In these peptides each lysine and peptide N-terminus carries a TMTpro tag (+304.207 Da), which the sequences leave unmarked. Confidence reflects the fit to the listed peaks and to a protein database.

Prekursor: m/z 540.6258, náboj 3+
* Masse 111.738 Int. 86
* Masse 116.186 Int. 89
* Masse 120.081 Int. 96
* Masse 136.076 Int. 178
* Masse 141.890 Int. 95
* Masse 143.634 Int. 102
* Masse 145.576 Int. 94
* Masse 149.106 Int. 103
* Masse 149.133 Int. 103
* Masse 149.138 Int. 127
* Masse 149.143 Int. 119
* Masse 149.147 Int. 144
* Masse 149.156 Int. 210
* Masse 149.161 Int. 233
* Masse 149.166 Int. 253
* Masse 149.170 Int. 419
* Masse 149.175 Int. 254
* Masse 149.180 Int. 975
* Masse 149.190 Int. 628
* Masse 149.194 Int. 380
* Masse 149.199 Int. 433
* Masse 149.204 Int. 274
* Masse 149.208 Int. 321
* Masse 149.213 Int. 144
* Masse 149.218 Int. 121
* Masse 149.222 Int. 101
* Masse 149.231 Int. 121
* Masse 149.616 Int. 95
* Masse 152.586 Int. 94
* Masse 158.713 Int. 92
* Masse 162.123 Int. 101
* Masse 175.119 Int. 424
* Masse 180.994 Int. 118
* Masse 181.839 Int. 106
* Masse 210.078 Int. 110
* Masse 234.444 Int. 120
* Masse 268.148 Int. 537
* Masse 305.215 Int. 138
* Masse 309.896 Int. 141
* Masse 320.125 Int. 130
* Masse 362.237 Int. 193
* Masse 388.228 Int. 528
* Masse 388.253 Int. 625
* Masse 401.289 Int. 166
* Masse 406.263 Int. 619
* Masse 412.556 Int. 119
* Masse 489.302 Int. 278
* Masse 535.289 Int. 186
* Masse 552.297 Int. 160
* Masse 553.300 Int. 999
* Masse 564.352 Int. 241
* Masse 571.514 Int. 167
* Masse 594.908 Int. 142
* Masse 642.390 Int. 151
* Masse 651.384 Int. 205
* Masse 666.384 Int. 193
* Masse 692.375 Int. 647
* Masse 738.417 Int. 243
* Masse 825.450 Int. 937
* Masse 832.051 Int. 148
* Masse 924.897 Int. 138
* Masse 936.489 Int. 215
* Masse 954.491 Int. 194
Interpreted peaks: 136.076 is imm Y; 175.119 is y1; 305.215 is intact tag; 401.289 is y3; 406.263 is b1; 489.302 is b2-CH4SO; 535.289 is b2-H2O; 553.300 is b2; 564.352 is y4; 651.384 is y5; 666.384 is b3; 738.417 is y6; 825.450 is y7; 936.489 is y8-H2O; 954.491 is y8
Assignment: TM[+15.9949]LESSSYLIR 0.99
Formula: C64[13C]7H119N15[15N]2O23S
Bond coverage: 9 of 10
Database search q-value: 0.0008
From protein: Talin-2 (Tln2, Q71LX4)
Measured neutral mass: 1618.856 Da
Stretches of unproven order: none

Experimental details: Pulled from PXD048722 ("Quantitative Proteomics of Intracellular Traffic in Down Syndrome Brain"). The origin of the sample is Mus musculus. Experimental condition: strain: Ts65Dn x B6C3F1 offspring; material: cerebral cortex synaptic fraction; extract: Triton-insoluble synaptic fraction. The protease here was trypsin. The spectra were recorded on Orbitrap Fusion.